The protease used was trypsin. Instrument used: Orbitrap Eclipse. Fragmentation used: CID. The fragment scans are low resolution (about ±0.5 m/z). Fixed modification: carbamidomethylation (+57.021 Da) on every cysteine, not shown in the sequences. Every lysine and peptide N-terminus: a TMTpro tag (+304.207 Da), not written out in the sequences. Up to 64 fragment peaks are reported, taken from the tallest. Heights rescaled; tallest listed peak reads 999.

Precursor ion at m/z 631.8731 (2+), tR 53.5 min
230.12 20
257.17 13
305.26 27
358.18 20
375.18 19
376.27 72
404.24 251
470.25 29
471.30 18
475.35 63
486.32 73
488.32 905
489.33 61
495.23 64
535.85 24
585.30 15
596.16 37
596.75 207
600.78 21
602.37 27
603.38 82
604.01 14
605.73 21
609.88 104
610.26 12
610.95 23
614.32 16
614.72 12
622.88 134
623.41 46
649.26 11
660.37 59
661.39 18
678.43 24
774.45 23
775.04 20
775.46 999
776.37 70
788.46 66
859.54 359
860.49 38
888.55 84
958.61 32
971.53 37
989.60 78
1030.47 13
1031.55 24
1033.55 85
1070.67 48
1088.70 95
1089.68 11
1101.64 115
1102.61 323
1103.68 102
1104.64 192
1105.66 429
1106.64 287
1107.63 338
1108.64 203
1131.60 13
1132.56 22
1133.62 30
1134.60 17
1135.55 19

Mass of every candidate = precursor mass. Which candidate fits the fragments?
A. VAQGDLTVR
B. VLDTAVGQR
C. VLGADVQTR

It is A, VAQGDLTVR. Looking at matched b and y ions, we get 12 for A, 4 for B and 3 for C.

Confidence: confident
Fragment annotation:
* 775.46 = b5
* 488.32 = y4
* 859.54 = y8
* 404.24 = b1
* 622.88 = p-H2O++
* 1088.70 = b8
* 888.55 = b6
* 603.38 = y5 or b3
* 989.60 = b7
* 376.27 = a1
* 776.37 = b5 isotope
* 788.46 = y7
* 475.35 = b2
* 489.33 = y4 isotope
* 1070.67 = b8-H2O
* 860.49 = y8 isotope
* 971.53 = b7-H2O
* 470.25 = y4-H2O
* 1089.68 = b8 isotope